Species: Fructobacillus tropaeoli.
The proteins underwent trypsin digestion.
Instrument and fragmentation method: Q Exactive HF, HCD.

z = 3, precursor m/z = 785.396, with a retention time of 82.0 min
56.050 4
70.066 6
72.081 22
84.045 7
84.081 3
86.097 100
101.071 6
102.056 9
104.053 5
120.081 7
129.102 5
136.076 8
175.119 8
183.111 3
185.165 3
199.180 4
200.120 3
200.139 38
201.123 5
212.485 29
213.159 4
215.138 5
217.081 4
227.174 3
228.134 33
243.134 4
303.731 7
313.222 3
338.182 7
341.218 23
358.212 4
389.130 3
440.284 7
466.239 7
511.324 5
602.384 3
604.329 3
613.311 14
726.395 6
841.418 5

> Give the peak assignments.
| m/z | ion |
|---|---|
| 72.08 | imm. V |
| 84.05 | imm. E-H2O |
| 86.10 | imm. L/I |
| 101.07 | imm. Q |
| 102.06 | imm. E |
| 104.05 | imm. M |
| 120.08 | imm. F |
| 136.08 | imm. Y |
| 175.12 | y1 |
| 185.17 | int LV-CO |
| 199.18 | int IL-CO |
| 200.14 | a2 |
| 213.16 | int LV |
| 215.14 | int EL-CO |
| 217.08 | int SE |
| 227.17 | int IL |
| 228.13 | b2 |
| 243.13 | int EL |
| 313.22 | a3 |
| 338.18 | y2 |
| 341.22 | b3 |
| 389.13 | int SEGD |
| 440.28 | b4 |
| 466.24 | y3 |
| 511.32 | b5 |
| 613.31 | y4 |
| 726.40 | y5 |
| 841.42 | y6 |

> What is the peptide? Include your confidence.
NILVAMSEGDQELLDLFQYR (0.99)

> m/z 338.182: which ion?
m/z 338.182 corresponds to y2, i.e. the last 2 residues (YR), charge 1+.

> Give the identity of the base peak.
The signal at m/z 86.097 is annotated imm. L/I: the immonium ion of leucine or isoleucine.

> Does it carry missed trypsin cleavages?
Zero.